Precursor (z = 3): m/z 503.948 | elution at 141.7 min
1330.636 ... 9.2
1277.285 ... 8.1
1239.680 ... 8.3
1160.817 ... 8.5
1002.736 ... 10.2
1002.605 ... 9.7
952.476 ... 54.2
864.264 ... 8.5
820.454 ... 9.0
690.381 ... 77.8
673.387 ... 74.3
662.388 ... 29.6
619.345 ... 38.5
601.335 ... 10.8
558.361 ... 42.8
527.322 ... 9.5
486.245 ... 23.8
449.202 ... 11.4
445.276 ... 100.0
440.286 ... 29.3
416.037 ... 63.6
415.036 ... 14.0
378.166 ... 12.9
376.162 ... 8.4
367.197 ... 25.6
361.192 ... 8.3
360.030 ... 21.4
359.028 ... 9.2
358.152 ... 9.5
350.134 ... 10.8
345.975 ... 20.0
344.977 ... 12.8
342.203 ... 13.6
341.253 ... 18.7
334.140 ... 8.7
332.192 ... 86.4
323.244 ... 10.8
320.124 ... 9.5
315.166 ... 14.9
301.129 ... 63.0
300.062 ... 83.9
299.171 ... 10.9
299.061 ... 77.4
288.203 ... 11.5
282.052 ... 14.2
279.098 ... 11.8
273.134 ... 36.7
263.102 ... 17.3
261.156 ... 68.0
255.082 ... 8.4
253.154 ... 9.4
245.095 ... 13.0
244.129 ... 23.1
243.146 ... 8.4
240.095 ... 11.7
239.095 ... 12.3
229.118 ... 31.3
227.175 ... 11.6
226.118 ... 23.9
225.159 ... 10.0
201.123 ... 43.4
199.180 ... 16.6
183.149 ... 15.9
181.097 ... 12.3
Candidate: KIVYDAFDIIANK, 0.99
Modified residues: none
Formula: C71H112N16O20
From protein: Small ribosomal subunit protein uS7 (rpsG, P59060)
Protein's organism: Chlorobaculum tepidum
Observed mass: 1508.822 Da
Ion assignments:
| m/z | ion |
|---|---|
| 445.276 | y4 |
| 332.192 | y3 |
| 690.381 | b6 |
| 673.387 | y6 |
| 261.156 | y2 |
| 952.476 | b8 |
| 558.361 | y5 |
| 619.345 | b5 |
| 662.388 | a6 |
| 244.129 | y2-NH3 |
| 341.253 | b3 |
| 315.166 | y3-NH3 |
| 342.203 | DII internal |
| 378.166 | VYD internal |
| 449.202 | VYDA internal |
| 299.171 | IAN internal |
| 323.244 | b3-H2O |
| 350.134 | YDA internal |
| 601.335 | b5-H2O |
| 225.159 | b2-NH3 |
| 820.454 | y7 |
| 334.140 | DAF internal |
| 243.146 | y2-H2O |

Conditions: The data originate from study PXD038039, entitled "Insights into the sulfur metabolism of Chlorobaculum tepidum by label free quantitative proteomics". Taxon: Chlorobaculum tepidum TLS. Sample details: material: whole cell lysate; time: 20 hours post incubation. The protease here was trypsin. The experiment used HCD for fragmentation.